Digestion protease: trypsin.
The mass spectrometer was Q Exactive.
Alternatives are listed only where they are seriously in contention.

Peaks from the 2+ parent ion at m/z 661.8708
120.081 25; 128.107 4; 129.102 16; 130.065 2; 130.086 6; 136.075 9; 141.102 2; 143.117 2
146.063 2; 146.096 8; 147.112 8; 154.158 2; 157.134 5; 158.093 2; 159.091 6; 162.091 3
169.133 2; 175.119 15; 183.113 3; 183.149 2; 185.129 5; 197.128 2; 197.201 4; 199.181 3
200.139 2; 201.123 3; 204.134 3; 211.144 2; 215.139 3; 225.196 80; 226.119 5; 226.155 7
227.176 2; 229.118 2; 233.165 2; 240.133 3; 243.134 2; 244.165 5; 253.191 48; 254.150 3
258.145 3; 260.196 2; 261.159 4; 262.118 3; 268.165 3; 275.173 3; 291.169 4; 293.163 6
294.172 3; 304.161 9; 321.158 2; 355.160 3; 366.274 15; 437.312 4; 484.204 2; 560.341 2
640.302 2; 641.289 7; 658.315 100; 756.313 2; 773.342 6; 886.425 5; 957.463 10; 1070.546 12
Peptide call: (+26)-LLLAIDPQEER
Match probability: 0.85
PTMs: an acetaldehyde adduct on the N-terminus | Monoisotopic mass: 1321.7242 Da | Bond coverage: 7 of 10 | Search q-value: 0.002 | Neutral mass: 1321.727 Da
Marked peaks: internal LA-CO 157.13; y1-NH3 158.09; y1 175.12; internal LA 185.13; internal LL-CO 199.18; internal ID-CO 201.12; a2 225.20; internal PQ 226.12; internal LL 227.18; internal ID 229.12; b2 253.19; y2 304.16; internal PQE 355.16; b3 366.27; b4 437.31; internal PQEE 484.20; y5-H2O 640.30; y5-NH3 641.29; y5 658.32; y6-NH3 756.31; y6 773.34; y7 886.43; y8 957.46; y9 1070.55